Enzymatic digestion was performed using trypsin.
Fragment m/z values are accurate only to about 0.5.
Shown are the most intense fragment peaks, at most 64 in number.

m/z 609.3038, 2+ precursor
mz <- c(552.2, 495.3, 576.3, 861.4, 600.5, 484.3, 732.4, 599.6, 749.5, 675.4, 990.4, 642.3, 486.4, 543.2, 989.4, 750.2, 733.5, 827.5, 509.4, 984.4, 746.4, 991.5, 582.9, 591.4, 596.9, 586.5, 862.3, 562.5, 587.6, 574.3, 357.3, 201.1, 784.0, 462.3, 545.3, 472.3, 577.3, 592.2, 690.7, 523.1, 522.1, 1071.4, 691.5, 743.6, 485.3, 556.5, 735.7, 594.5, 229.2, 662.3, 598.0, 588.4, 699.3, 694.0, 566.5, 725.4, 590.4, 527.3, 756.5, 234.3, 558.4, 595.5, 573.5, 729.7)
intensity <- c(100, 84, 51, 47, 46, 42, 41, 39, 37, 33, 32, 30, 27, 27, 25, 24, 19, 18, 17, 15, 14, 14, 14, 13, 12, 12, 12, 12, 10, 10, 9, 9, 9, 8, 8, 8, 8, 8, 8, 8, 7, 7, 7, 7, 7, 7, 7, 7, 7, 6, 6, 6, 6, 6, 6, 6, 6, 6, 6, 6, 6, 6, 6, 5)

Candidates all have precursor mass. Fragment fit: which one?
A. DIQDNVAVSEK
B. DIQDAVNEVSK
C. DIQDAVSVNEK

Option B. Count of matched b and y ions: 12 for A, 17 for B and 14 for C.

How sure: firm
Peak assignments: 462.3 -> y4 | 576.3 -> y5 | 675.4 -> y6 | 746.4 -> y7 | 861.4 -> y8 | 989.4 -> y9 | 495.3 -> y9++ | 552.2 -> y10++ | 229.2 -> b2 | 357.3 -> b3 | 472.3 -> b4 | 543.2 -> b5 | 642.3 -> b6 | 984.4 -> b9 | 1071.4 -> b10 | 558.4 -> y5-H2O | 486.4 -> y9-H2O++ | 201.1 -> a2 | 600.5 -> precursor-H2O++ | 577.3 -> y5 iso1 | 862.3 -> y8 iso1